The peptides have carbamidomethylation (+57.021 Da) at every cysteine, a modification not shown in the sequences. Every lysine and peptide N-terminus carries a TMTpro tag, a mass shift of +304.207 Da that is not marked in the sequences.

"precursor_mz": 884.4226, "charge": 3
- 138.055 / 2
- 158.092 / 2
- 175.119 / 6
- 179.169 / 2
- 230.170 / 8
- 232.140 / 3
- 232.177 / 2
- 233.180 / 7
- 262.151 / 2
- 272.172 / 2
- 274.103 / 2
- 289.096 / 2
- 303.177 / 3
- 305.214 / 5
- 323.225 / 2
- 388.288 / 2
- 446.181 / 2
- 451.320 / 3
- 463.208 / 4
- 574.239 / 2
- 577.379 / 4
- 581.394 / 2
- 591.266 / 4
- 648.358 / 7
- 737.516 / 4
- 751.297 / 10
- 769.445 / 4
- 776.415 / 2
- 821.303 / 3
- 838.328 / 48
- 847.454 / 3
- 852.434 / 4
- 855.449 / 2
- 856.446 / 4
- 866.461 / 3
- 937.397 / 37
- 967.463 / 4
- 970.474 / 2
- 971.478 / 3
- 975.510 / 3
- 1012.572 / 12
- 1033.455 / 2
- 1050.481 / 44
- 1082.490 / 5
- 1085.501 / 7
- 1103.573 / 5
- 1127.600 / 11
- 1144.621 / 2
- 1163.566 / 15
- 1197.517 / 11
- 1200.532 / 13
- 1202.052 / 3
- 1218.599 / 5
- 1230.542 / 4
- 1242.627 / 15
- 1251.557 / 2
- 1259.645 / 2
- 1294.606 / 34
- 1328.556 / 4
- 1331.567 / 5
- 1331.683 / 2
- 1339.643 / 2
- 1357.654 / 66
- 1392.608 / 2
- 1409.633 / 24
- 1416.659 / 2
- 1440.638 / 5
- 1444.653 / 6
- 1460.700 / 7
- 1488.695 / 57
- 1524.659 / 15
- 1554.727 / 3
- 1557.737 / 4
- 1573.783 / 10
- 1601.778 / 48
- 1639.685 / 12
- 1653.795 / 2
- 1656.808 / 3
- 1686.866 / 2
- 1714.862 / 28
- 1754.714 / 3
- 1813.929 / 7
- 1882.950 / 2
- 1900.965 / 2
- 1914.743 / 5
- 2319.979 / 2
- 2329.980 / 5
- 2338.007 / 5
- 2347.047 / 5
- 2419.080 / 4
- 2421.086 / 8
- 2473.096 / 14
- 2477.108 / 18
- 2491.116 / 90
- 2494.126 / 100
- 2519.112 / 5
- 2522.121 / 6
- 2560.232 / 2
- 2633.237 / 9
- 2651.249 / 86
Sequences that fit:
* KCDDDDMILVSCQCAGR | 99%
PTMs: only the fixed ones
Molecular formula: C94[13C]14H181N27[15N]4O37S4
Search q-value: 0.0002
Organism: Rattus norvegicus
Fragment annotation:
  2651.249 precursor
  1357.654 b6
  1488.695 b7
  838.328 y7
  1601.778 b8
  1050.481 y9
  937.397 y8
  1294.606 y11
  1714.862 b9
  1409.633 y12
  1163.566 y10
  1242.627 b5
  1524.659 y13
  1639.685 y14
  1012.572 b3
  1127.600 b4
  751.297 y6
  1573.783 a8
  1813.929 b10
  1460.700 a7
  175.119 y1
  1914.743 y16
  305.214 tag ion
  591.266 y5
  737.516 b1
  463.208 y4
  821.303 y7-NH3
  1754.714 y15
  1202.052 b15-NH3 2+
  303.177 y3
  232.140 y2
  158.092 y1-NH3
  289.096 int CQ
  446.181 y4-NH3
  1392.608 y12-NH3
  1033.455 y9-NH3
  1686.866 a9
  1900.965 b11
  1339.643 b6-H2O
  574.239 y5-NH3
  1882.950 b11-H2O

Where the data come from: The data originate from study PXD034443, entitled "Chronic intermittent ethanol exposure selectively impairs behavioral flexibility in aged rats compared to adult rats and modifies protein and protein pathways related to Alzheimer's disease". In terms of species, the sample is from Rattus norvegicus. The sample: material: hippocampus; time: aged (70 weeks old at start); tmt mix: ethanol gavage and water gavage rats; fraction: 20. Digestion enzyme: trypsin. Spectra from Q Exactive HF.